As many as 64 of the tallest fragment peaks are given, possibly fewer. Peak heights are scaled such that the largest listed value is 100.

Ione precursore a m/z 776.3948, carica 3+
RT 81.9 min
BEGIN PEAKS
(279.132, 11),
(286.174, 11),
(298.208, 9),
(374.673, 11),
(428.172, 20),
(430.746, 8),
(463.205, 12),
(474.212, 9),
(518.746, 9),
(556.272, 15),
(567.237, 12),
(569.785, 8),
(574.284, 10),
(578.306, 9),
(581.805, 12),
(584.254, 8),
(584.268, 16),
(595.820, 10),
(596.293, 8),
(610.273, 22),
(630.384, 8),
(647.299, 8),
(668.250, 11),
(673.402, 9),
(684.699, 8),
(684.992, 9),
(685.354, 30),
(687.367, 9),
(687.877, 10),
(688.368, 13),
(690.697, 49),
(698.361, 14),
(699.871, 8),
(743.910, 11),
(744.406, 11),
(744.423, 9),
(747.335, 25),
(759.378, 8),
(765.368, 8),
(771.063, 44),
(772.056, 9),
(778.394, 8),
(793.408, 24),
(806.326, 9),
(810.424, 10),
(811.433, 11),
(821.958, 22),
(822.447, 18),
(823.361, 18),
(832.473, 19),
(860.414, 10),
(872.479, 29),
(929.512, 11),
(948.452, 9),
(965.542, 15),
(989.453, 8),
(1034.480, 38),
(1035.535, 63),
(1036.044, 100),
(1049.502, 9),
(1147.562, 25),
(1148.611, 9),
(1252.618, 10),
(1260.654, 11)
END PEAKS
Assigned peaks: 428.172 = PDNT internal; 463.205 = y3+; 574.284 = y9++; 584.268 = PDNTGV internal; 610.273 = y4+; 668.250 = b6-NH3+; 687.367 = y11++; 690.697 = y18+++; 743.910 = y12++; 744.406 = y12++ M+1; 747.335 = y5+; 821.958 = y14++; 823.361 = b8-H2O+; 860.414 = y6+; 872.479 = y15++; 1034.480 = y8+; 1035.535 = y18++; 1036.044 = y18++ M+1; 1147.562 = y9+; 1260.654 = y10+
Sequence: QEPDNTGVLLLLSSIHFQC(+57.02)R
Est. probability: 0.99
Other contenders: nothing close
Mods: carbamidomethylation on C19
Backbone bonds with an ion: 12 of 19
Order not shown by the fragments: Q1-E2, P3-N5, G7-V8, Q18-R20

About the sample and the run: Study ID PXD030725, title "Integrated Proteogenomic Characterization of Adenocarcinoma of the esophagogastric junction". The sample is from Homo sapiens. Proteomic and phosphoproteomic profiling of esophagogastric junction adenocarcinoma tumors and paired normal adjacent tissues from patients. The design supports tumor versus normal adjacent tissue comparisons and comparison of proteomic subtypes among tumors. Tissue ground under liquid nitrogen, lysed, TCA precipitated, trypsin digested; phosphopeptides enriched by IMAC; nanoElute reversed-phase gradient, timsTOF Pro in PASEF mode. The proteins underwent trypsin digestion.